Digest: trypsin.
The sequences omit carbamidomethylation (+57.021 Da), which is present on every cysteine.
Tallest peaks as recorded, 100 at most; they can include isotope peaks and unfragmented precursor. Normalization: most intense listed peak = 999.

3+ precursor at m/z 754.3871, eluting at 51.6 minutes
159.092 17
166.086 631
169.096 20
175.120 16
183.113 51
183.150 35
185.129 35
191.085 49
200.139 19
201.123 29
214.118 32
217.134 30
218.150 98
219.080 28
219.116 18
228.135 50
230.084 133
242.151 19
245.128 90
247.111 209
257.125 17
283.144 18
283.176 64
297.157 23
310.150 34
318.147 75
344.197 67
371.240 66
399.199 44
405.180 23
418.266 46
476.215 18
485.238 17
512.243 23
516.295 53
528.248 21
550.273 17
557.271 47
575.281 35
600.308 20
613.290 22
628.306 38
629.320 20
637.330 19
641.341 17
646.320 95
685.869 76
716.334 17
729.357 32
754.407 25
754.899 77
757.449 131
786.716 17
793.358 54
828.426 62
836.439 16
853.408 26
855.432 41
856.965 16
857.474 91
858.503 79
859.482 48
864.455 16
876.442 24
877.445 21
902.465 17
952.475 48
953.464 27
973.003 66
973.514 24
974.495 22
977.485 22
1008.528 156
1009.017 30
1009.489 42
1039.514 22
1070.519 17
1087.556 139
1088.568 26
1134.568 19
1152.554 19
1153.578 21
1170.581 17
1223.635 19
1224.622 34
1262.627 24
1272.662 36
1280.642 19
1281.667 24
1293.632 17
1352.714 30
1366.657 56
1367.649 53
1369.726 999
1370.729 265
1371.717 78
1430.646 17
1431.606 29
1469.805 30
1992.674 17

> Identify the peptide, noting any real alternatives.
- VM(+15.99)ASGSPFVPGKNDTPLESIAK (99%)

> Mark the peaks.
183.113 = b2-CH4SO | 200.139 = y2-H2O | 201.123 = y2-NH3 | 218.150 = y2 | 219.116 = a2 | 247.111 = b2 | 283.176 = internal PGK | 318.147 = b3 | 344.197 = internal PFV | 405.180 = b4 | 418.266 = y4 | 485.238 = b6-CH4SO | 512.243 = internal PGKND | 613.290 = internal PGKNDT | 729.357 = b8-CH4SO | 757.449 = y7 | 793.358 = b8 | 828.426 = b9-CH4SO | 856.965 = y16²⁺ | 858.503 = y8 | 1070.519 = y10-NH3 | 1087.556 = y10 | 1088.568 = y10+i | 1272.662 = y12 | 1352.714 = y13-NH3 | 1369.726 = y13 | 1370.729 = y13+i
Apparently also in the isolation window: EGVTLGVGASFDTQK [z=2] - 853.408 = y8 | 952.475 = y9 | 1009.489 = y10 | 1223.635 = y12